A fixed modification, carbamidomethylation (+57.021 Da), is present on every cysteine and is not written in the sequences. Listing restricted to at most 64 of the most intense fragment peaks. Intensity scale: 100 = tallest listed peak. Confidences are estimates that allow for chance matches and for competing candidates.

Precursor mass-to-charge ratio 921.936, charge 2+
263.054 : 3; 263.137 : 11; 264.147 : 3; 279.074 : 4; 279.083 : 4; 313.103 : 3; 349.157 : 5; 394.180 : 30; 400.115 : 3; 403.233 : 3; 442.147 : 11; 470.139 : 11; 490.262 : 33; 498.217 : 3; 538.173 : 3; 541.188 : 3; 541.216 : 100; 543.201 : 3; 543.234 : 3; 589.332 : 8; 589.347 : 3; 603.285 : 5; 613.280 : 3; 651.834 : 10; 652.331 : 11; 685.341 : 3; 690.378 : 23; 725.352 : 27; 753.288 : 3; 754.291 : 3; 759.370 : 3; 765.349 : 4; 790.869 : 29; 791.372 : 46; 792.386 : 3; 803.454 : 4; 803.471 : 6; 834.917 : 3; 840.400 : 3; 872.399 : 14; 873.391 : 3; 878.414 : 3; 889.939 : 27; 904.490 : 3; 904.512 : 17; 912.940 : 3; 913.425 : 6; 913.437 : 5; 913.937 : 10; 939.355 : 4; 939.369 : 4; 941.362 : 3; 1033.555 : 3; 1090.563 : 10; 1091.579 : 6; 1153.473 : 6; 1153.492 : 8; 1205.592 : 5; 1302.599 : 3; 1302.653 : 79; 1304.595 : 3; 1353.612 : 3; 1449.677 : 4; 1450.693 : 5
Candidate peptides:
- VYMM(+15.99)PDGETITVSVER (confidence 0.99)
Molecular formula: C78H127N19O28S2
Calculated monoisotopic mass: 1841.8539 Da
Share of listed intensity explained: 84%
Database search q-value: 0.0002
Observed mass: 1841.857 Da
Identified fragments:
m/z 403.233: y3+
m/z 490.262: y4+
m/z 589.332: y5+
m/z 690.378: y6+
m/z 803.454: y7+
m/z 904.512: y8+
m/z 1033.555: y9+
m/z 1090.563: y10+
m/z 1205.592: y11+
m/z 1302.653: y12+
m/z 651.834: y12++
m/z 1449.677: y13+
m/z 725.352: y13++
m/z 790.869: y14++
m/z 872.399: y15++
m/z 263.137: b2+
m/z 394.180: b3+
m/z 541.216: b4+
m/z 753.288: b6+
m/z 939.355: b8+
m/z 1153.492: b10+
m/z 1353.612: b12+
m/z 840.400: y15-CH4SO++
m/z 889.939: p-CH4SO++
m/z 912.940: p-H2O++
m/z 913.425: p-NH3++
m/z 279.083: MM(+15.99) internal
m/z 442.147: YMM(+15.99) internal
m/z 613.280: PDGETI internal
m/z 652.331: y12++ iso1
m/z 791.372: y14++ iso1
m/z 913.437: p-H2O++ iso1
m/z 913.937: p-H2O++ iso2
m/z 1450.693: y13+ iso1

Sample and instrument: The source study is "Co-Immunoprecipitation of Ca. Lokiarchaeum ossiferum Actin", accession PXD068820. Material from Candidatus Lokiarchaeum ossiferum was analysed. Sample conditions: material: formaldehyde-crosslinked cell lysate; treatment: anti-Lokiactin antibody pull-down; extract: immunoprecipitation, on-bead digest. Proteolytic enzyme: trypsin. Measurements were performed with timsTOF HT as the instrument.